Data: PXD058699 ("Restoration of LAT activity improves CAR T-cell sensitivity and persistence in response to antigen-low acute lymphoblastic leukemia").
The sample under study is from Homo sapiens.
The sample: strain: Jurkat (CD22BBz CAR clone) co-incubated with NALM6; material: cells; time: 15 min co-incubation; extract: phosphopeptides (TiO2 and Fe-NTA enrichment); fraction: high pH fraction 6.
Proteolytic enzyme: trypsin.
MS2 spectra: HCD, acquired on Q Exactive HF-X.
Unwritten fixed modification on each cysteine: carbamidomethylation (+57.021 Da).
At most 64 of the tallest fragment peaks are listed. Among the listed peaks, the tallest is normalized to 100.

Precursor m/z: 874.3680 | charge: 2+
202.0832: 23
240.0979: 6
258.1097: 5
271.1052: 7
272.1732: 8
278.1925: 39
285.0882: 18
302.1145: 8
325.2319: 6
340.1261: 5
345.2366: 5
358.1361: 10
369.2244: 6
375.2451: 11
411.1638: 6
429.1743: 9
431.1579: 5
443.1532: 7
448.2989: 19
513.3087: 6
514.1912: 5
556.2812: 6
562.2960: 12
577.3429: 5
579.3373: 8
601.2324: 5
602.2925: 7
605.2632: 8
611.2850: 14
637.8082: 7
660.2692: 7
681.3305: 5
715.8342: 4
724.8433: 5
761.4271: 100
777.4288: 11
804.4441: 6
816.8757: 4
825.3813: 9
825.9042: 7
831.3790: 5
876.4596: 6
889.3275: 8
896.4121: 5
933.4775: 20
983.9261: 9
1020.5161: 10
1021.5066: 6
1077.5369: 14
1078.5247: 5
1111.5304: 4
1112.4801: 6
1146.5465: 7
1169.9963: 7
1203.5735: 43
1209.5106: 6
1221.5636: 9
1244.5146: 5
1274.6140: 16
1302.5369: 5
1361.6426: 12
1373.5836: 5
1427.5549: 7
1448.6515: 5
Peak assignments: y7 (761.4271), y13-H3PO4 (1203.5735), y2 (278.1925), b2 (202.0832), y9 (933.4775), y4 (448.2989), y14-H3PO4 (1274.6140), y11 (1077.5369), y15-H3PO4 (1361.6426), b4-H2O (358.1361), y10 (1020.5161), parent-H3PO4++ (825.3813), b5-H2O (429.1743), b11-H3PO4 (889.3275), y12-H3PO4 (1146.5465), y14-H3PO4++ (637.8082), y13-H3PO4++ (602.2925), b3-H2O (271.1052), y8 (876.4596), y5 (577.3429), y16-H3PO4++ (724.8433), y15-H3PO4++ (681.3305)
Shortlist: {"NSSSAGS(+79.97)GSGDPSEGLPR(+6.02)": "99%"}
Formula: C58[13C]6H105N22O33P; Error: +3.5 ppm; Matched intensity: 57%; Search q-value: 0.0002; Protein: DDB1- and CUL4-associated factor 11 (DCAF11, Q8TEB1); Residues: 5-22; Order not fixed by the main ion series: N1-S2, S3-S7, P12-S13, G15-L16, P17-R18